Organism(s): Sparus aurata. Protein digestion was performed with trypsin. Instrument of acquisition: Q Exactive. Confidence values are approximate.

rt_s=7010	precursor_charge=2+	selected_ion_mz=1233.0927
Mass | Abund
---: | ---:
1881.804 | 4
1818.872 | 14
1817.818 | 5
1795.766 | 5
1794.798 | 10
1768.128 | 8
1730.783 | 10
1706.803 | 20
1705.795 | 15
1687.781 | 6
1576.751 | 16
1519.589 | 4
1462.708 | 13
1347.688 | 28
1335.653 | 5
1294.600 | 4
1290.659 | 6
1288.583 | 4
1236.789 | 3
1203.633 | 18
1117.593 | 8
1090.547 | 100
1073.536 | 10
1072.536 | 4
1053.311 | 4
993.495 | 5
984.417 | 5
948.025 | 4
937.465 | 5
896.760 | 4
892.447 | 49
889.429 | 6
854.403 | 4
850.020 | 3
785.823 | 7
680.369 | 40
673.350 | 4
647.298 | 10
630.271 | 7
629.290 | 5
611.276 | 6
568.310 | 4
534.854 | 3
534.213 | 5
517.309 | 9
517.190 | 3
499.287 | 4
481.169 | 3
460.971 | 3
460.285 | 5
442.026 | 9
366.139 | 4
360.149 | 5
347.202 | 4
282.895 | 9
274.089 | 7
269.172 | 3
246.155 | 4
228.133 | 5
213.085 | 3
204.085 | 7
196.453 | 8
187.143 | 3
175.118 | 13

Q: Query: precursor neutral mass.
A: Computed: 2464.171 Da. Method: (m/z − 1.00728) × 2.

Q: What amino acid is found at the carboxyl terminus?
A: Arginine, R.

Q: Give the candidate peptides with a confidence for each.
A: SSSTGNLLENDGSLPTPDYGLTAR
Estimated confidence: 0.99

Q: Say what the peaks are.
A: 1090.547: y10+, 892.447: y8+, 680.369: y6+, 1347.688: y13+, 1706.803: y16+ isotope, 1203.633: y11+, 1576.751: y15+, 1705.795: y16+, 1818.872: y17+, 175.118: y1+, 1462.708: y14+, 647.298: b7+, 517.309: y5+, 630.271: b7-NH3+, 1687.781: y16-H2O+, 1290.659: y12+, 889.429: b9+, 993.495: y9+, 360.149: internal STGN, 629.290: b7-H2O+, 534.213: b6+, 228.133: internal NL, 460.285: y4+, 347.202: y3+, 246.155: y2+, 1072.536: y10-H2O+, 517.190: b6-NH3+, 213.085: internal PD